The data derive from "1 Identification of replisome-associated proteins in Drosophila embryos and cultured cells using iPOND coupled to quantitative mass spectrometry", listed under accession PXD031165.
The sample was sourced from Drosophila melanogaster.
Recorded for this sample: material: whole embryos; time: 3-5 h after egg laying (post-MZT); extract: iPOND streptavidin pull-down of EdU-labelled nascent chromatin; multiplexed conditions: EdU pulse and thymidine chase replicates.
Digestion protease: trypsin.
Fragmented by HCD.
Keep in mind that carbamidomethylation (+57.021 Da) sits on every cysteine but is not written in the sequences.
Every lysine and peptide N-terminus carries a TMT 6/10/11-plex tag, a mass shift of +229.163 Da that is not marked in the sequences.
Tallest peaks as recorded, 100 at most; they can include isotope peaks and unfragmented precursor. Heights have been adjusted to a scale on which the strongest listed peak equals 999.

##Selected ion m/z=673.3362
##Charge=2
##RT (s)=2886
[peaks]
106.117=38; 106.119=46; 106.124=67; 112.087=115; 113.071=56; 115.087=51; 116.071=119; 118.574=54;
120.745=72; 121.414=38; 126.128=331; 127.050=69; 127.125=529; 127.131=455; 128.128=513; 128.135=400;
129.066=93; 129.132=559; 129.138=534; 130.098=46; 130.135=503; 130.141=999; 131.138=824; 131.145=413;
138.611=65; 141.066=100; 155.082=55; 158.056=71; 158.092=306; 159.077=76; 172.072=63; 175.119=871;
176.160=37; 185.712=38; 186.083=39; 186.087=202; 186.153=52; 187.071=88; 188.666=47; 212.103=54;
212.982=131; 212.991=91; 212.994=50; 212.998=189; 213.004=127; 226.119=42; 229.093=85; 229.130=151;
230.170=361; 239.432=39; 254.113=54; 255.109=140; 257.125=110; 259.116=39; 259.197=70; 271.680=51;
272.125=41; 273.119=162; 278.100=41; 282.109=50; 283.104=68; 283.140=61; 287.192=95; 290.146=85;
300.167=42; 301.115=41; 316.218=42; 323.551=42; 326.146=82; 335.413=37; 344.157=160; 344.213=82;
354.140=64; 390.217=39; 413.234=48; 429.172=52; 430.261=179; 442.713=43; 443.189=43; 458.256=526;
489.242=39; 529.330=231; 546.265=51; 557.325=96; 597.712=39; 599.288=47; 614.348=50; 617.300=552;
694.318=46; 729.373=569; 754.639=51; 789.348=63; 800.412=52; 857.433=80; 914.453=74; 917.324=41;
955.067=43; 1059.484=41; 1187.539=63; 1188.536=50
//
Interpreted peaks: y1 (175.119), y2 (290.146), y5 (489.242), y6 (546.265), y7 (617.300), y9 (789.348), y12 (1059.484), b1 (287.192), b2 (344.213), b3 (458.256), b4 (557.325), b5 (614.348), b6 (729.373), b7 (800.412), b8 (857.433), b9 (914.453), y1-NH3 (158.092), y2-NH3 (273.119), y3-NH3 (344.157), y7-H2O (599.288), a1 (259.197), a2 (316.218), a3 (430.261), a4 (529.330), internal AG (129.066), internal DA-CO (159.077), internal GN (172.072), internal AGG (186.087), internal DA (187.071), internal AGGA (257.125), internal VGD (272.125), internal GDAG (301.115), imm. R-NH3 (112.087), intact tag (230.170), reporter ion (126.128), reporter ion (127.125), reporter ion (127.131), reporter ion (128.128), reporter ion (128.135), reporter ion (129.132), reporter ion (129.138), reporter ion (130.135), reporter ion (130.141), reporter ion (131.138), reporter ion (131.145)
Potential peptides:
#1 GGNVGDAGGAADR, probability 0.99
Chemical formula: C50[13C]4H89N18[15N]O21
Calculated mass: 1344.6585 Da
Mass error: -0.5 ppm
Matched intensity: 77%